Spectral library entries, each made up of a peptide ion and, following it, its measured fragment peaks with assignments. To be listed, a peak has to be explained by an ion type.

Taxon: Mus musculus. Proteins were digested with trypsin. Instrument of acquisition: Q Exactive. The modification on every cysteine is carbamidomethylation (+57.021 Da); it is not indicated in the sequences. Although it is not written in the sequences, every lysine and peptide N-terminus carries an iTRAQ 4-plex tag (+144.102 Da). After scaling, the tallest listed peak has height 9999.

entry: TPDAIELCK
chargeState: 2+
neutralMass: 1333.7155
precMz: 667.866
ions:
- [145.108, 9999, "whole tag"]
- [218.161, 3819, "a1"]
- [246.156, 6386, "b1"]
- [291.215, 8182, "y1"]
- [451.246, 3373, "y2"]
- [458.234, 900, "b3"]
- [564.330, 2877, "y3"]
- [693.374, 2697, "y4"]
- [806.459, 1079, "y5"]
- [877.495, 1512, "y6"]
- [1089.570, 2428, "y8"]
Posterior probability: 99%

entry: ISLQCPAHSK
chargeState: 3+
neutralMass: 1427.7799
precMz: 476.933
ions:
- [101.071, 614, "imm(Q)"]
- [110.071, 3968, "imm(H)"]
- [133.043, 2370, "imm(C(cam))"]
- [145.109, 4432, "whole tag"]
- [230.198, 568, "a1"]
- [249.150, 638, "y3-H2O++"]
- [258.157, 1901, "y3++"]
- [258.193, 1051, "b1"]
- [291.215, 9999, "y1"]
- [342.202, 689, "y5++"]
- [345.226, 1405, "b2"]
- [360.236, 629, "y2-H2O"]
- [378.247, 7995, "y2"]
- [422.218, 552, "y6++"]
- [430.315, 1034, "a3"]
- [440.299, 830, "b3-H2O"]
- [458.310, 2850, "b3"]
- [497.295, 802, "y3-H2O"]
- [515.305, 3665, "y3"]
- [558.375, 588, "a4"]
- [586.373, 3808, "b4"]
- [683.397, 2615, "y5"]
- [718.405, 540, "a5"]
- [746.399, 1472, "b5"]
- [843.427, 585, "y6"]
Posterior probability: 99%

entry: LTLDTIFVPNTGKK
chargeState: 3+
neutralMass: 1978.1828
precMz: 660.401
ions:
- [120.081, 5864, "imm(F)"]
- [145.109, 2910, "whole tag"]
- [187.144, 872, "internal TL-CO"]
- [212.103, 744, "internal PN"]
- [215.139, 838, "internal TL"]
- [230.198, 625, "a1"]
- [258.193, 1019, "b1"]
- [291.215, 3713, "y1"]
- [312.155, 784, "internal TLD-H2O"]
- [330.166, 732, "internal TLD"]
- [359.241, 1044, "b2"]
- [361.244, 738, "y4++"]
- [418.266, 783, "y5++"]
- [444.330, 467, "a3"]
- [457.787, 525, "y6-H2O++"]
- [458.281, 578, "y6-NH3++"]
- [466.792, 6742, "y6++"]
- [472.326, 969, "b3"]
- [563.412, 690, "y2"]
- [587.353, 5151, "b4"]
- [620.434, 1629, "y3"]
- [642.368, 1451, "internal PNTGK"]
- [670.390, 5034, "b5-H2O"]
- [688.400, 5781, "b5"]
- [721.482, 1820, "y4"]
- [773.490, 735, "a6"]
- [783.474, 2927, "b6-H2O"]
- [801.485, 2763, "b6"]
- [835.525, 1528, "y5"]
- [914.566, 526, "y6-H2O"]
- [915.556, 790, "y6-NH3"]
- [932.577, 9999, "y6"]
- [948.554, 1060, "b7"]
- [1031.647, 859, "y7"]
- [1178.715, 527, "y8"]
Posterior probability: 99%

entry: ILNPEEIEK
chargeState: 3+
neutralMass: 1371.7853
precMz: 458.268
ions:
- [102.055, 722, "imm(E)"]
- [145.108, 2001, "whole tag"]
- [199.108, 876, "internal PE-CO"]
- [201.627, 308, "y2-H2O++"]
- [227.103, 1344, "internal PE"]
- [230.198, 595, "a1"]
- [258.193, 1550, "b1"]
- [291.215, 5141, "y1"]
- [356.145, 414, "internal PEE"]
- [371.278, 1090, "b2"]
- [402.247, 2444, "y2-H2O"]
- [420.257, 4216, "y2"]
- [485.320, 9999, "b3"]
- [533.342, 2090, "y3"]
- [644.375, 1205, "y4-H2O"]
- [662.385, 1933, "y4"]
- [711.417, 731, "b5"]
- [773.417, 422, "y5-H2O"]
- [840.459, 379, "b6"]
Posterior probability: 99%